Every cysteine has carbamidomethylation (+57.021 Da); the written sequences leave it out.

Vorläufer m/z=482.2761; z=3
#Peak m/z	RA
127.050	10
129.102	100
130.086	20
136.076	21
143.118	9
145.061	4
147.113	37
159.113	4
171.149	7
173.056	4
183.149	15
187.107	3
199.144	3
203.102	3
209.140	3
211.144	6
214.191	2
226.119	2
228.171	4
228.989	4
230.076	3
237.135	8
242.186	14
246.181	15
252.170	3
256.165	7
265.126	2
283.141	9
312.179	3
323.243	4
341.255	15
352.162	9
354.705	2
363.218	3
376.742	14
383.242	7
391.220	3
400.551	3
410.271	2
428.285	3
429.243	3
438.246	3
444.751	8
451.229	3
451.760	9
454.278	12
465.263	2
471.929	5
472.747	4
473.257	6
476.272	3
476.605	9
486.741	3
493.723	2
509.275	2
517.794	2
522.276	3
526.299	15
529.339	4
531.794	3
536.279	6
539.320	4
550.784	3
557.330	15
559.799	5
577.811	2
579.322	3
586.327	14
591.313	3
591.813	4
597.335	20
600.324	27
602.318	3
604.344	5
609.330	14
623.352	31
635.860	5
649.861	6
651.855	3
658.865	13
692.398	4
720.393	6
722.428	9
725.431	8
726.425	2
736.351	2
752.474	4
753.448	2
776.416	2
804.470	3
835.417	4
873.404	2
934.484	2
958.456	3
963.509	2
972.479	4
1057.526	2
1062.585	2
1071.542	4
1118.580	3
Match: KVLSEYKDVHVK
ID confidence: 99%
Calculated monoisotopic mass: 1443.8086 Da
Bond coverage: 11 of 11
Precursor neutral mass: 1443.806 Da
Stretches of unproven order: none
Peak annotations: y1-H2O (129.102); y1-NH3 (130.086); immonium Y (136.076); y1 (147.113); b2-NH3 (211.144); b2 (228.171); y2 (246.181); b3-H2O (323.243); b3 (341.255); internal DVH (352.162); y6-NH3++ (354.705); y6++ (363.218); y3 (383.242); b4 (428.285); y7++ (444.751); internal DVHV (451.229); b8-H2O++ (473.257); precursor-H2O+++ (476.272); precursor-NH3+++ (476.605); y8++ (509.275); b9++ (531.794); b5-H2O (539.320); b5 (557.330); y5-H2O (579.322); b10-NH3++ (591.813); y5 (597.335); b10++ (600.324); y10++ (609.330); b11++ (649.861); y11++ (658.865); a6 (692.398); b6 (720.393); y6 (725.431); b8 (963.509); b9 (1062.585)

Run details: The sample: organism: Metallosphaera javensis; material: whole cells; treatment: none (host monoculture). Protein digestion was performed with trypsin. Mass spectrometer: Orbitrap Exploris 480. Fragmentation method: HCD.